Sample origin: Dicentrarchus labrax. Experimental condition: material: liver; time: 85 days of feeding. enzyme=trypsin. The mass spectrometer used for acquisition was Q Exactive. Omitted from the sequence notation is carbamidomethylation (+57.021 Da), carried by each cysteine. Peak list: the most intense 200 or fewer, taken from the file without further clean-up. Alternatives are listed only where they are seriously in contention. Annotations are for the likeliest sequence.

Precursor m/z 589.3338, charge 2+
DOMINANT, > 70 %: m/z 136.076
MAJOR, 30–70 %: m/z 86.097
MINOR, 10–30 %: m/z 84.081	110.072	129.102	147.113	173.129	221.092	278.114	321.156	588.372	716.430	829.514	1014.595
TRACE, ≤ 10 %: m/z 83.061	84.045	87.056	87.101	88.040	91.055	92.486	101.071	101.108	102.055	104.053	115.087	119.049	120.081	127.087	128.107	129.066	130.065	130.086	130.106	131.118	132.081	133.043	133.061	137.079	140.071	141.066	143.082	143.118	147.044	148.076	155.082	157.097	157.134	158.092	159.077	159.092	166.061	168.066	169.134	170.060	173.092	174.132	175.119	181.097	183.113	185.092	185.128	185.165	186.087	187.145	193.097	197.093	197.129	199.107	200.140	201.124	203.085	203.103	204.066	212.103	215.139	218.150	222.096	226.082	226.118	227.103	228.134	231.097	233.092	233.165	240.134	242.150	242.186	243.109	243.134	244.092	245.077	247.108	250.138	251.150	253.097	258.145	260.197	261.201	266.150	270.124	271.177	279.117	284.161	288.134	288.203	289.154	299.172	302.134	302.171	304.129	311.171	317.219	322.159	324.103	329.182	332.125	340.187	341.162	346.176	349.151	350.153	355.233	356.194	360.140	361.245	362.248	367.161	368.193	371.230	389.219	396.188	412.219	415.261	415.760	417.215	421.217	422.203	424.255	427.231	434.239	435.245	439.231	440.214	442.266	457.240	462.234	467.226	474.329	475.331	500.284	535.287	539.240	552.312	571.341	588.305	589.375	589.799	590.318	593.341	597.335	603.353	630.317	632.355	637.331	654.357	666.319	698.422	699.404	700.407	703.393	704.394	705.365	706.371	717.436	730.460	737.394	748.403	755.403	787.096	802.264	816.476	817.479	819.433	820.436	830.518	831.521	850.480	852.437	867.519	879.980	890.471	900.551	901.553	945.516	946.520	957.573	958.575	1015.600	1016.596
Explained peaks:
- 136.076: imm. Y
- 86.097: imm. L/I
- 278.114: b3+
- 221.092: b2+
- 716.430: y6+
- 147.113: y1+
- 829.514: y7+
- 129.102: y1-H2O+
- 1014.595: y10+
- 84.081: imm. K-NH3
- 321.156: a4+
- 193.097: a2+
- 361.245: y3+
- 699.404: y6-NH3+
- 130.086: y1-NH3+
- 957.573: y9+
- 349.151: b4+
- 260.197: y2+
- 1015.600: y10+ M+1
- 242.150: internal LQ
- 137.079: imm. Y M+1
- 717.436: y6+ M+1
- 830.518: y7+ M+1
- 434.239: a5+
- 84.045: imm. Q-NH3
- 101.071: imm. Q
- 474.329: y4+
- 311.171: internal NLT-H2O
- 186.087: internal GGA
- 279.117: b3+ M+1
- 356.194: internal LQN
- 900.551: y8+
- 215.139: internal LT
- 299.172: internal GGAL
- 958.575: y9+ M+1
- 698.422: y6-H2O+
- 222.096: b2+ M+1
- 197.129: internal LT-H2O
- 415.261: y7++
- 157.134: internal AL-CO
- 243.109: internal QN
- 700.407: y6-NH3+ M+1
- 87.101: imm. L/I M+1
- 87.056: imm. N
- 129.066: internal GA
- 228.134: internal NL
- 427.231: internal ALQN
- 362.248: y3+ M+1
- 462.234: b5+
- 200.140: internal NL-CO
- 187.145: internal LT-CO
- 1016.596: y10+ M+2
- 901.553: y8+ M+1
- 261.201: y2+ M+1
- 831.521: y7+ M+2
- 329.182: internal NLT
- 242.186: y2-H2O+
- 350.153: b4+ M+1
- 322.159: a4+ M+1
- 457.240: internal QNLT
- 475.331: y4+ M+1
- 442.266: y8-NH3++
- 435.245: a5+ M+1
- 185.128: internal AL
- 130.106: y1-H2O+ M+1
- 571.341: y5-NH3+
- 101.108: imm. K
- 415.760: y7++ M+1
Shortlist:
1. YGGALQNLTLK (prob. 99%)
Formula: C53H88N14O16 | Calculated monoisotopic mass: 1176.6503 Da | Intensity explained: 64% | Bond coverage: 9 of 10 | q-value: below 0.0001 | Residues the ladder does not order: Q6-N7